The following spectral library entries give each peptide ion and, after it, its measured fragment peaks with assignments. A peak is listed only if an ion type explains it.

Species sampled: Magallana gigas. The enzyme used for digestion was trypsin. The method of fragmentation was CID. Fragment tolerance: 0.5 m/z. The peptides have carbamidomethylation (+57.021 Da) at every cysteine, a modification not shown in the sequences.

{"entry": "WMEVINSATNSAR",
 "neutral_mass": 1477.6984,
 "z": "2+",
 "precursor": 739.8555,
 "ms2": [[290.18,0.11,"a2"],[318.23,0.13,"b2"],[430.20,0.09,"y4-NH3"],[447.22,0.34,"y4 or b3"],[529.23,0.11,"b4-NH3"],[546.21,0.30,"b4"],[548.25,0.24,"y5"],[619.32,0.22,"y6"],[631.32,0.11,"a5"],[659.28,0.32,"b5"],[660.27,0.07,"b5 13C"],[706.33,0.38,"y7"],[707.35,0.09,"y7 13C"],[730.64,0.64,"precursor-H2O^2"],[756.36,0.07,"b6-NH3"],[773.41,0.10,"b6"],[820.37,1.00,"y8"],[821.38,0.20,"y8 13C"],[860.43,0.08,"b7"],[914.40,0.13,"b8-NH3"],[916.43,0.09,"y9-NH3"],[933.43,0.88,"y9"],[934.44,0.19,"y9 13C"],[1032.47,0.41,"y10 or b9"],[1161.51,0.49,"y11"],[1162.48,0.13,"y11 13C"]]}
Probability: 0.99

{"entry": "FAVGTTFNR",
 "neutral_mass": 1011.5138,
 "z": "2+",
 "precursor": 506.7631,
 "ms2": [[191.12,0.07,"a2"],[219.14,0.16,"b2"],[318.28,0.10,"b3"],[375.35,0.02,"b4"],[388.92,0.16,"y7-H2O^2"],[397.92,0.19,"y7^2"],[436.35,0.05,"y3"],[458.31,0.04,"b5-H2O"],[476.33,0.05,"b5"],[497.83,1.00,"precursor-H2O^2"],[537.30,0.09,"y4"],[538.42,0.02,"y4 13C"],[559.38,0.02,"b6-H2O"],[638.37,0.07,"y5"],[639.44,0.02,"y5 13C"],[677.47,0.04,"y6-H2O"],[678.47,0.02,"y6-H2O 13C"],[695.41,0.41,"y6"],[696.41,0.12,"y6 13C"],[776.48,0.03,"y7-H2O"],[794.47,0.26,"y7"],[795.42,0.08,"y7 13C"],[865.48,0.02,"y8"]]}
Probability: 0.99

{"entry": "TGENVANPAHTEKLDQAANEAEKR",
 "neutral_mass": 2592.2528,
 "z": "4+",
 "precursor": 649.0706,
 "ms2": [[303.37,0.03,"y2"],[385.22,0.03,"b4-NH3"],[402.24,0.03,"b4"],[473.26,0.03,"a5"],[484.26,0.07,"b5-NH3"],[501.30,0.09,"b5"],[502.32,0.03,"b5 13C"],[503.29,0.04,"y4"],[604.38,0.03,"y16^3"],[669.38,0.04,"b7-NH3"],[674.99,0.18,"y18^3"],[692.56,0.10,"y19-H2O^3"],[698.54,1.00,"y19^3"],[731.62,0.18,"y20^3 or b14^2"],[769.71,0.51,"y21^3"],[802.16,0.04,"y14^2"],[807.01,0.13,"b23^3 or y22-NH3^3"],[812.72,0.19,"y22^3"],[831.72,0.11,"y23^3"],[871.37,0.03,"y8-NH3"],[954.66,0.06,"y17^2"]]}
Probability: 0.99

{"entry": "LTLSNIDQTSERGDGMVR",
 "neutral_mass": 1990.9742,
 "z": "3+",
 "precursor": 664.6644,
 "ms2": [[462.28,0.03,"y4"],[503.90,0.06,"y9^2"],[554.48,0.07,"y10^2"],[593.50,0.40,"y16^3"],[618.48,0.16,"y11^2"],[624.39,0.06,"b6-H2O"],[625.33,0.07,"b6-NH3"],[642.48,0.08,"b6"],[676.01,0.48,"y12^2"],[732.54,0.23,"y13^2"],[789.60,0.34,"y14^2"],[833.11,0.78,"y15^2"],[889.67,1.00,"y16^2"],[940.19,0.12,"y17^2"]]}
Probability: 0.99

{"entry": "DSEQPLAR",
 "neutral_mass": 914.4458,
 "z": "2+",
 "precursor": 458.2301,
 "ms2": [[175.10,0.26,"y1 or a2"],[185.02,0.06,"b2-H2O"],[203.03,0.11,"b2"],[246.15,0.15,"y2"],[314.12,0.47,"b3-H2O"],[332.18,0.18,"b3"],[357.32,0.28,"y6^2"],[359.34,0.04,"y3"],[438.27,0.16,"y4-H2O"],[439.28,0.32,"y4-NH3"],[442.21,0.24,"b4-H2O"],[449.31,1.00,"precursor-H2O^2"],[584.32,0.50,"y5"],[585.31,0.15,"y5 13C"],[652.28,0.02,"b6-H2O"],[670.27,0.08,"b6"],[671.29,0.03,"b6 13C"],[713.39,0.21,"y6"],[714.45,0.06,"y6 13C"],[723.28,0.05,"b7-H2O"],[741.33,0.08,"b7"],[742.34,0.02,"b7 13C"]]}
Probability: 0.99